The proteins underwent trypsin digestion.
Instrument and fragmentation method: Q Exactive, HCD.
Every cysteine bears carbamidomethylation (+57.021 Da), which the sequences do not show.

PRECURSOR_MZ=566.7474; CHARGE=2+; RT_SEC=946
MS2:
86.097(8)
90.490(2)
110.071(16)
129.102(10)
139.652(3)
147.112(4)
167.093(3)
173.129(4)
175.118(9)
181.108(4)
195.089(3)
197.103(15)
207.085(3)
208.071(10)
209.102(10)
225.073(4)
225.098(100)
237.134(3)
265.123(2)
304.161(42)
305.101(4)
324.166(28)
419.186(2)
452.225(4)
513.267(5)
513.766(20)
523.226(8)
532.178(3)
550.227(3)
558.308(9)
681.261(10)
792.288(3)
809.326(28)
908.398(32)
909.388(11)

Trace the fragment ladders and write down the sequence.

The neutral mass is 1131.480 Da for the 2+ precursor at m/z 566.7474.

The y ions, taken from the C-terminus, build up from water plus a proton (19.018):
y1 175.118: +156.100 = R
y2 304.161: +129.043 = E
y3 419.186: +115.025 = D
y4 550.227: +131.041 = M
y5 681.261: +131.034 = M
y6 809.326: +128.065 = Q
y7 908.398: +99.072 = V
Step from the last y ion to MH+: 224.09 = possibly H + S

b ions, from the N-terminus, starting at a proton (1.007):
b2 225.098: +224.091 = possibly H + S
b3 324.166: +99.068 = V
b4 452.225: +128.059 = Q

The steps fix [224.091]VQMMDER, where a mass stands for residues that they leave open.

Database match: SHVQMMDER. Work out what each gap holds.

SH weighs 224.091, for the gap of 224.091.
Its calculated mass is 1131.480 Da, and the precursor gives 1131.480.

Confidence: 0.99
Marked peaks:
m/z 110.07: Imm-H
m/z 175.12: y1
m/z 197.10: a2
m/z 207.09: b2-H2O
m/z 225.10: b2
m/z 237.13: int. HV
m/z 304.16: y2
m/z 324.17: b3
m/z 419.19: y3
m/z 452.23: b4
m/z 523.23: y8 2+
m/z 550.23: y4
m/z 681.26: y5
m/z 809.33: y6
m/z 908.40: y7